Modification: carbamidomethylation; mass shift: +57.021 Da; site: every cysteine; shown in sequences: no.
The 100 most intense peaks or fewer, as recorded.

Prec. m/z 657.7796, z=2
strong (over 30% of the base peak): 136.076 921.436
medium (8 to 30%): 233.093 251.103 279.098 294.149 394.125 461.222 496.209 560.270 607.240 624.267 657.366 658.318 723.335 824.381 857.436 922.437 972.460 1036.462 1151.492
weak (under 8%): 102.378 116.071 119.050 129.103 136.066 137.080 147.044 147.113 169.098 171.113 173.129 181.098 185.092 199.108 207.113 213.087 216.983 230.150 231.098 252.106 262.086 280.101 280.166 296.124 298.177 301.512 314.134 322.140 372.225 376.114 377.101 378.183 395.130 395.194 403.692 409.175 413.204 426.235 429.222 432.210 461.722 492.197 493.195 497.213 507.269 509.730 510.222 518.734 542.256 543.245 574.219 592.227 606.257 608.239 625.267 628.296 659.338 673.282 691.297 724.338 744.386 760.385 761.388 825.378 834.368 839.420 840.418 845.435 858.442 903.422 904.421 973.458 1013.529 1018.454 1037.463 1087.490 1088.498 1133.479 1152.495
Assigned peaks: [(129.103, "y1-H2O"), (136.076, "imm(Y)"), (137.080, "imm(Y) M+1"), (147.113, "y1"), (171.113, "int. PT-CO"), (181.098, "int. PT-H2O"), (185.092, "int. DP-CO"), (199.108, "int. PT"), (213.087, "int. DP"), (230.150, "y2-CH4SO"), (251.103, "a2"), (252.106, "a2 M+1"), (279.098, "b2"), (280.101, "b2 M+1"), (280.166, "int. PTV-H2O"), (294.149, "y2"), (296.124, "int. DPT-H2O"), (298.177, "int. PTV"), (314.134, "int. DPT"), (376.114, "b3-H2O"), (394.125, "b3"), (395.130, "b3 M+1"), (403.692, "y7-H2O^2+"), (409.175, "y3"), (413.204, "int. DPTV"), (426.235, "int. PTVQ"), (429.222, "y8-CH4SO^2+"), (432.210, "y4-CH4SO"), (461.222, "y8^2+"), (461.722, "y8^2+ M+1"), (496.209, "y4"), (497.213, "y4 M+1"), (509.730, "y9-H2O^2+"), (510.222, "y9-NH3^2+"), (518.734, "y9^2+"), (560.270, "y5-CH4SO"), (574.219, "b5-H2O"), (592.227, "b5"), (606.257, "y5-H2O"), (607.240, "y5-NH3"), (608.239, "y5-NH3 M+1"), (624.267, "y5"), (625.267, "y5 M+1"), (628.296, "int. PTVQSD"), (659.338, "y6-CH4SO"), (673.282, "b6-H2O"), (691.297, "b6"), (723.335, "y6"), (724.338, "y6 M+1"), (760.385, "y7-CH4SO"), (761.388, "y7-CH4SO M+1"), (824.381, "y7"), (825.378, "y7 M+1"), (857.436, "y8-CH4SO"), (858.442, "y8-CH4SO M+1"), (903.422, "y8-H2O"), (904.421, "y8-H2O M+1"), (921.436, "y8"), (922.437, "y8 M+1"), (972.460, "y9-CH4SO"), (973.458, "y9-CH4SO M+1"), (1018.454, "y9-H2O"), (1036.462, "y9"), (1037.463, "y9 M+1"), (1087.490, "y10-CH4SO"), (1088.498, "y10-CH4SO M+1"), (1133.479, "y10-H2O"), (1151.492, "y10"), (1152.495, "y10 M+1")]
Best match: YDDPTVQSDM(ox)K [confident]
Modifications: oxidation on M10 | Calculated mass: 1313.5445 Da | Precursor error: +0.1 ppm | Intensity explained: 86%

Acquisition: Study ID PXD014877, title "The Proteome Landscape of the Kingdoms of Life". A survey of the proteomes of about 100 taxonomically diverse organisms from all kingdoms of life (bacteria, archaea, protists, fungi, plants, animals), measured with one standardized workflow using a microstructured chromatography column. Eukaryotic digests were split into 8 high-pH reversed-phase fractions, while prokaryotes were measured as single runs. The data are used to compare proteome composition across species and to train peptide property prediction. Recorded for this sample: organism: Gallus gallus; fraction: high-pH fraction 7. Digestion enzyme: trypsin. The instrument in this experiment was Q Exactive; ions were fragmented by HCD.